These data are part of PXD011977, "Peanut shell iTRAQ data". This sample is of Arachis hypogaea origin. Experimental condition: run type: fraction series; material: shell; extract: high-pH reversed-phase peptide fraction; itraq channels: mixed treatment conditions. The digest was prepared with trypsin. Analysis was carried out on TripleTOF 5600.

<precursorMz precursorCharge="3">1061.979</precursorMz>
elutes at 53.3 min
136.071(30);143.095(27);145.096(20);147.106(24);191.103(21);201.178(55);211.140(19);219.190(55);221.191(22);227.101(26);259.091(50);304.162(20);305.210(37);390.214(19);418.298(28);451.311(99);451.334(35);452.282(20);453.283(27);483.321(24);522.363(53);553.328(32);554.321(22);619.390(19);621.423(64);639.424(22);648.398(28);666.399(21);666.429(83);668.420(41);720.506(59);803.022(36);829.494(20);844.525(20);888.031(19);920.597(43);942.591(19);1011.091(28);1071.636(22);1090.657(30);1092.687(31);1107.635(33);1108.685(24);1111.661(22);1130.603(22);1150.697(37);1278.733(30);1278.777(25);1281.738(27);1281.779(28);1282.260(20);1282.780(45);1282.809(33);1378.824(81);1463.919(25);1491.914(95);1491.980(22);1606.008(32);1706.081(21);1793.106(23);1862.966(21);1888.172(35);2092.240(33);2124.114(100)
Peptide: (itraq8)-K(itraq8)LDELGNLITSLDAGDSIVVAK(itraq8) - 98%
Modifications: an iTRAQ 8-plex tag on the N-terminus, an iTRAQ 8-plex tag on K1 and an iTRAQ 8-plex tag on K22
Molecular formula: C120[13C]21H243N34[15N]3O44
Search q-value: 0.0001
Precursor neutral mass: 3182.915 Da
Order taken from the database: K1-D3, E4-N7, I9-T10, G15-D16, S17-I18
Fragment ions:
136.071(30) [?];143.095(27) [?];145.096(20) [?];147.106(24) [?];191.103(21) [?];201.178(55) [?];211.140(19) [?];219.190(55) [?];221.191(22) [?];227.101(26) [?];259.091(50) [?];304.162(20) [?];305.210(37) [?];390.214(19) [?];418.298(28) [?];451.311(99) [y1+];451.334(35) [?];452.282(20) [?];453.283(27) [?];483.321(24) [b3++];522.363(53) [y2+];553.328(32) [?];554.321(22) [?];619.390(19) [?];621.423(64) [y3+];639.424(22) [?];648.398(28) [?];666.399(21) [?];666.429(83) [?];668.420(41) [?];720.506(59) [y4+];803.022(36) [?];829.494(20) [?];844.525(20) [b10-H2O++];888.031(19) [b11-H2O++];920.597(43) [y6+];942.591(19) [?];1011.091(28) [b13++];1071.636(22) [?];1090.657(30) [?];1092.687(31) [y8+];1107.635(33) [?];1108.685(24) [?];1111.661(22) [?];1130.603(22) [?];1150.697(37) [?];1278.733(30) [y10+];1278.777(25) [?];1281.738(27) [?];1281.779(28) [?];1282.260(20) [b19++];1282.780(45) [?];1282.809(33) [?];1378.824(81) [b7+];1463.919(25) [a8+];1491.914(95) [b8+];1491.980(22) [?];1606.008(32) [?];1706.081(21) [b10+];1793.106(23) [b11+];1862.966(21) [?];1888.172(35) [b12-H2O+];2092.240(33) [b14+];2124.114(100) [?]